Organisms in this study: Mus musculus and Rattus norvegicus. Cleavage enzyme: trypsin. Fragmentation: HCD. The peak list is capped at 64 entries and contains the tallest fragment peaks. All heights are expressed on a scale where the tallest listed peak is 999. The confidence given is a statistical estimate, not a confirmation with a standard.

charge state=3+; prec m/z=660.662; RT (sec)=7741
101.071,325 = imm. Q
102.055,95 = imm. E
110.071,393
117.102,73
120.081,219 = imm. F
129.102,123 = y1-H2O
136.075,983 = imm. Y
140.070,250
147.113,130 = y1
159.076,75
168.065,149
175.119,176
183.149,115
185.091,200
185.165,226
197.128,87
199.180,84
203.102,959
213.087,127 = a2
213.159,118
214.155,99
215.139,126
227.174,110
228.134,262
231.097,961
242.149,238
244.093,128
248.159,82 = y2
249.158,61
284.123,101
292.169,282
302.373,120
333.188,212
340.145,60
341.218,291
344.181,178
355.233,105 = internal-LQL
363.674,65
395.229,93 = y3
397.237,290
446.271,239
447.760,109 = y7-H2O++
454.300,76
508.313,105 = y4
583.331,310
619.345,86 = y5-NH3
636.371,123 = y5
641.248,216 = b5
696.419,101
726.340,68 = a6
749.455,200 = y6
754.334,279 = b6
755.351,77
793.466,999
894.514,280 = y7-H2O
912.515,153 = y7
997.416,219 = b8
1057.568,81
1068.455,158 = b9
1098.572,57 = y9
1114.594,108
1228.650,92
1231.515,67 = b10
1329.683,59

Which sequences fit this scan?
[-17.0265]-QEDREIQDAYLQLFTK (firm)